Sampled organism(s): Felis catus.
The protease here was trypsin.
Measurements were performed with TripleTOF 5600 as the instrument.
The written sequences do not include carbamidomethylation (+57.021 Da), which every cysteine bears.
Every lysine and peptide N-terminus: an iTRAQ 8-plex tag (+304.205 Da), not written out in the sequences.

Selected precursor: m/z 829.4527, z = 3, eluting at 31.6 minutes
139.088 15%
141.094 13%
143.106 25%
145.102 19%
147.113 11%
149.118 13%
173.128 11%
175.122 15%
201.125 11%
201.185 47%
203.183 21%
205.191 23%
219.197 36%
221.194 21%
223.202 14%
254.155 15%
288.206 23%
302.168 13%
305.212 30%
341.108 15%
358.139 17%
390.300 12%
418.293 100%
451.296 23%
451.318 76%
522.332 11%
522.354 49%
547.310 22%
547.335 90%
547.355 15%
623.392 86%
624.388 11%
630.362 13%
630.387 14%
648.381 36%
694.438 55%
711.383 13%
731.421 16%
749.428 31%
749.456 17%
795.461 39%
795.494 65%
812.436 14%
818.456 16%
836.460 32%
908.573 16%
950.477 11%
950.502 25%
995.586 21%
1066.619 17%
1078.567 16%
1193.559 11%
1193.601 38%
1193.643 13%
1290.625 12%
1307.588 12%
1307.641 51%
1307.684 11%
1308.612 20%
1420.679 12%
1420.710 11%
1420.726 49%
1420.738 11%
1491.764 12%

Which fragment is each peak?
int(SI-CO) (173.128) | int(SI) (201.125) | int(SIT) (302.168) | cleaved tag (305.212) | a1 (390.300) | b1 (418.293) | y1 (451.318) | y2 (522.354) | b2 (547.335) | y3 (623.392) | b3-H2O (630.387) | b3 (648.381) | y4 (694.438) | b4-H2O (731.421) | b4 (749.428) | y5 (795.494) | b5-H2O (818.456) | b5 (836.460) | y6 (908.573) | b6 (950.502) | y7 (995.586) | b7 (1078.567) | b8 (1193.601) | b9-NH3 (1290.625) | b9 (1307.641) | b10 (1420.726) | b11 (1491.764)

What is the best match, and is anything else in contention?
LETTSNQDNLASITATAK (99%)

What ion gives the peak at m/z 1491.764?
m/z 1491.764 is identified as b11, representing the first 11 residues (LETTSNQDNLA), charge 1+.